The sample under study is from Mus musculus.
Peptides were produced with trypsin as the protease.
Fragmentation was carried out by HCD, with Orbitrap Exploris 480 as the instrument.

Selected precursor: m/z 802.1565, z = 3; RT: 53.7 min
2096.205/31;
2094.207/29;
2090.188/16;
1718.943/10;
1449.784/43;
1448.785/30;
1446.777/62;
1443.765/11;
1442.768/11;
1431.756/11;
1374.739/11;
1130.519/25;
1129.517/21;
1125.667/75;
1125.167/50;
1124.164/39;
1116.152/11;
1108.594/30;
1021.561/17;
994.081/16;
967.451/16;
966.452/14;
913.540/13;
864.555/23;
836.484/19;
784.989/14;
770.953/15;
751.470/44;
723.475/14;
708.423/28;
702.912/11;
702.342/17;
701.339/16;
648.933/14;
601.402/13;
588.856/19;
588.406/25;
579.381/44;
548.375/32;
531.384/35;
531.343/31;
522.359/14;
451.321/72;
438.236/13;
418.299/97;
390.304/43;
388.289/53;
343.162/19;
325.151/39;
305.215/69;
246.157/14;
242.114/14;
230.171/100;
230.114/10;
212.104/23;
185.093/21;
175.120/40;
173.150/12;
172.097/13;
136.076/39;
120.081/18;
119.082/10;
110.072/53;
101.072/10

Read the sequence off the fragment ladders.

The uncharged mass of the precursor at m/z 802.1565 (3+) is 2403.448 Da.

For the y series, read from the C-terminus and start from water plus a proton (19.018):
y1 451.321: +432.303 = K(+304.21)
y2 522.359: +71.038 = A
y3 579.381: +57.022 = G
y4 708.423: +129.042 = E
y5 836.484: +128.061 = Q
y7 1021.561: +185.077 = a gap, perhaps A + N, or G + Q
y8 1108.594: +87.033 = S
End of the y ladder to MH+: 1295.86 = a gap that this step does not resolve

b ladder (N-terminus first), start = proton (1.007):
b1 418.299: +417.292 = L/I with the terminal +304.21
b2 531.384: +113.085 = L/I
b3 588.406: +57.022 = G
b4 751.470: +163.064 = Y
b5 864.555: +113.085 = L/I

Joining the ladders at b 864.555 and y 1108.594: 432.31 = K(+304.21)

These singly charged ions give only part of the sequence: [+304.2071]-LLGYLK[+304.2071]S<gap 185.077>QEGAK[+304.2071]. L stands for leucine or isoleucine, which have the same mass.

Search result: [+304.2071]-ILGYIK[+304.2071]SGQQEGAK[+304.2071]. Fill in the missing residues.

185.077 = GQ (calculated 185.080)
Whole peptide: calculated 2403.431 Da, measured 2403.448.

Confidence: 0.99
Annotation: 451.321: y1+ | 522.359: y2+ | 579.381: y3+ | 708.423: y4+ | 836.484: y5+ | 1021.561: y7+ | 1108.594: y8+ | 770.953: y9++ | 994.081: y13++ | 418.299: b1+ | 531.384: b2+ | 588.406: b3+ | 751.470: b4+ | 864.555: b5+ | 648.933: b6++ | 784.989: b9++ | 913.540: b11++ | 390.304: a1+ | 723.475: a4+ | 101.072: immonium Q | 136.076: immonium Y | 305.215: tag ion